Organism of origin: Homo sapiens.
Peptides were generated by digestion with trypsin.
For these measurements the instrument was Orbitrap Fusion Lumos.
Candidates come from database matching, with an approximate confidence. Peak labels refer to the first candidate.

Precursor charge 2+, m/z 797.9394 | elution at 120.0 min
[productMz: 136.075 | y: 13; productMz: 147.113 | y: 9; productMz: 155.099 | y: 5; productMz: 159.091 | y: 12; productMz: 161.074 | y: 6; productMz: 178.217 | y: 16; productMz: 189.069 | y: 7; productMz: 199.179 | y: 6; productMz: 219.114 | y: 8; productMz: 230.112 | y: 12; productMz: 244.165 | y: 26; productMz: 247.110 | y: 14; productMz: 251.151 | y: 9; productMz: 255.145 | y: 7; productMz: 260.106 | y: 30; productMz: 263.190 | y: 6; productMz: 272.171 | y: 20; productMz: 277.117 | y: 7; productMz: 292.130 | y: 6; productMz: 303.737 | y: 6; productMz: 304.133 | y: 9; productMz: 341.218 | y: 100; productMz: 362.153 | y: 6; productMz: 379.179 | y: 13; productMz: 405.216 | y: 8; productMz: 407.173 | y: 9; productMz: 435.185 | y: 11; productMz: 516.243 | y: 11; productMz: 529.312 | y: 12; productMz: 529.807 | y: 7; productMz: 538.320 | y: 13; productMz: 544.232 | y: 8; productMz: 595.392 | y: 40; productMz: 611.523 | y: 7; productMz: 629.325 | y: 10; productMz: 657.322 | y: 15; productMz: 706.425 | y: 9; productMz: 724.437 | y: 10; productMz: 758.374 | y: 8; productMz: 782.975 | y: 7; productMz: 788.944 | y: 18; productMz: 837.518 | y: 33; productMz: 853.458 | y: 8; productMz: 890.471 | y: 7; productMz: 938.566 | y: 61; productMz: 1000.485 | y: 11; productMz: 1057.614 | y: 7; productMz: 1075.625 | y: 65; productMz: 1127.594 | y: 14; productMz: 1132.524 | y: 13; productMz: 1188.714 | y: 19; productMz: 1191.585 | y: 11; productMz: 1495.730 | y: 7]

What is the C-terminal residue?
That is arginine (R).

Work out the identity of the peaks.
y9+ 1075.625, y8+ 938.566, y5+ 595.392, y7+ 837.518, b3+ 260.106, y2+ 272.171, y10+ 1188.714, p-H2O++ 788.944, b6+ 657.322, y9++ 538.320, a4+ 379.179, y9-H2O++ 529.312, b9+ 1000.485, a6+ 629.325, y6+ 724.437, b4+ 407.173, y6-H2O+ 706.425, internal LH 251.151, b7+ 758.374, internal AF 219.114, y9-H2O+ 1057.614, y9-NH3++ 529.807, y2-NH3+ 255.145, b2+ 189.069, a2+ 161.074

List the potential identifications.
GMAFLHTLEPLIPR
P(correct): 0.99